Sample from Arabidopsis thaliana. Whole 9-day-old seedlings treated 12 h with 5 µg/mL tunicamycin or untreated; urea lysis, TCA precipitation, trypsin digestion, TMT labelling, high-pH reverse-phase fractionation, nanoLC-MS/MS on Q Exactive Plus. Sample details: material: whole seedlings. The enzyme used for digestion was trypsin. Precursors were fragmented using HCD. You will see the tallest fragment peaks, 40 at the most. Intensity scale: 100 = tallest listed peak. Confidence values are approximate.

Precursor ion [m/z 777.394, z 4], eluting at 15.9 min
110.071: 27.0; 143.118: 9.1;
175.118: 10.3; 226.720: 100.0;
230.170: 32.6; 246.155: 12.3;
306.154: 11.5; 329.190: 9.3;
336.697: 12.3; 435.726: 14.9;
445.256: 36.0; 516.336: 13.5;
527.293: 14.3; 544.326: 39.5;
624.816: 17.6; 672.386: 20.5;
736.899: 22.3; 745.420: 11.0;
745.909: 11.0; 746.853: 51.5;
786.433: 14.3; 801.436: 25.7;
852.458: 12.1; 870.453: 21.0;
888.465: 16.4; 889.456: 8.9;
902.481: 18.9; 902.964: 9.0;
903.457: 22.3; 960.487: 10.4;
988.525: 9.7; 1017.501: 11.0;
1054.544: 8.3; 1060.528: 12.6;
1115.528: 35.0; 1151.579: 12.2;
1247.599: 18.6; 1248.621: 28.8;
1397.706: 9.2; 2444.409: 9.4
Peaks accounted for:
mz,ion
175.118,y1
230.170,whole tag
306.154,y6-NH3^2+
329.190,y3
445.256,b2
516.336,a3
527.293,y5
544.326,b3
672.386,b4
736.899,y12^2+
786.433,y13^2+
801.436,b5
870.453,b6-H2O
888.465,b6
889.456,b6 13C
902.481,y15^2+
903.457,y9
1060.528,y18^2+
1115.528,y11
Proposed peptide: [TMT6plex]-SQVQESVSNDTMVK[TMT6plex]PDSSTTPTPGR 99%
PTMs: a TMT 6/10/11-plex tag on the N-terminus and a TMT 6/10/11-plex tag on K14 | Formula: C123[13C]8H218N34[15N]2O48S | Calculated monoisotopic mass: 3105.5654 Da | Matched intensity: 49% | Bonds covered: 14 of 24 | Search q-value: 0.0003 | Protein match: Phototropin-2 (PHOT2, P93025) | Residues: 284-308 | Measured neutral mass: 3105.547 Da | Stretches of unproven order: S1-Q2, S8-D10, T11-M12, P15-D16, S17-T20, P21-T22, P23-G24